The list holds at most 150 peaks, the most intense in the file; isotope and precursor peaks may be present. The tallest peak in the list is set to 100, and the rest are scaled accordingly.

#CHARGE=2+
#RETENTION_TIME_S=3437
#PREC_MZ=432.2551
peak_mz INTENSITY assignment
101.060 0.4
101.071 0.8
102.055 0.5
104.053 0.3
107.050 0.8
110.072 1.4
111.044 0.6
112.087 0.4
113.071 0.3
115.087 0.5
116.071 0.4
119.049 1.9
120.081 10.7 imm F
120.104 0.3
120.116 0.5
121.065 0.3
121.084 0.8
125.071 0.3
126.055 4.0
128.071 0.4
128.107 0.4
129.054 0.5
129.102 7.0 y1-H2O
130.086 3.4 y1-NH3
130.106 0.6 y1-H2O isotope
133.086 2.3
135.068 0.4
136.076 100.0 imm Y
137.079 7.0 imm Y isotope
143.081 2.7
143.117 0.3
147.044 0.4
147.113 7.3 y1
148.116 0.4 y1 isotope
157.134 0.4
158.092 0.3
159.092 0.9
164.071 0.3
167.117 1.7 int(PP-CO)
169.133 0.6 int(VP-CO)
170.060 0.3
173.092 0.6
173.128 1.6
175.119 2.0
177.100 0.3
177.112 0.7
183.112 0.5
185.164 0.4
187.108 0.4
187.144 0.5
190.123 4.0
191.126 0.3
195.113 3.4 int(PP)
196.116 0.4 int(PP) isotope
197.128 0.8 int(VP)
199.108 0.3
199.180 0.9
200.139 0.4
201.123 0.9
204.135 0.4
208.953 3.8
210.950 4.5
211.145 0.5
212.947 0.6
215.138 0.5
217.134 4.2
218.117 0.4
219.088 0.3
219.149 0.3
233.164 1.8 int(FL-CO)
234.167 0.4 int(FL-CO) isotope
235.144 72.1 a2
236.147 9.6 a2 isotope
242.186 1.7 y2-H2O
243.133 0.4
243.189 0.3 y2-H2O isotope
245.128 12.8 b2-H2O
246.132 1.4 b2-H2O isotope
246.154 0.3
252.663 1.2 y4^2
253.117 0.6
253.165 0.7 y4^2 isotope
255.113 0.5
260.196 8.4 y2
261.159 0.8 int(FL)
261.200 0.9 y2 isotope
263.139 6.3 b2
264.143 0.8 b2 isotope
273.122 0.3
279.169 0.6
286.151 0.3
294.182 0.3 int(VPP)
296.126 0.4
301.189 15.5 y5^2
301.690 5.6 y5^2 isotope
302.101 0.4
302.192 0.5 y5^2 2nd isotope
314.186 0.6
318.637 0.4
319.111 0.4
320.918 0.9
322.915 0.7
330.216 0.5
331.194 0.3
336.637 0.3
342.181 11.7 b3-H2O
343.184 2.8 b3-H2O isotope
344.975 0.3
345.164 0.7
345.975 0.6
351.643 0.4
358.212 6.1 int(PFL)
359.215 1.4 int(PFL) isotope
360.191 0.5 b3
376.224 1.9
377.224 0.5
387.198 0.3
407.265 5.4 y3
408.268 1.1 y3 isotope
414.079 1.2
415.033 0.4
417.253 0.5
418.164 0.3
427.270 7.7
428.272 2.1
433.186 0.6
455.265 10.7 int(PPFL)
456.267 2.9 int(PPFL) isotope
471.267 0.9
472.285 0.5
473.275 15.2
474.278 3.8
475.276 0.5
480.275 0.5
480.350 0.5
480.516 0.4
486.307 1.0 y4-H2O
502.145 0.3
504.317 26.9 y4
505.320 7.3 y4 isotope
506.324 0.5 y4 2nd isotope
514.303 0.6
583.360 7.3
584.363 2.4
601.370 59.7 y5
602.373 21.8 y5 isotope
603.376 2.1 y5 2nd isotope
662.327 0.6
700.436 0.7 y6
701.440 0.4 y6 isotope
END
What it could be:
1) YVPPFLK	almost certain, 99%
PTMs: none; Formula: C45H66N8O9; Precursor mass error: +0.4 ppm; Share of listed intensity explained: 80%; Bonds covered: 6 of 6; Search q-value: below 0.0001; Taxon: Drosophila melanogaster; Residues whose order the peaks leave open: none

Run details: The sample is from Drosophila melanogaster. The protease used was trypsin. The instrument was Q Exactive, and the fragmentation method was HCD.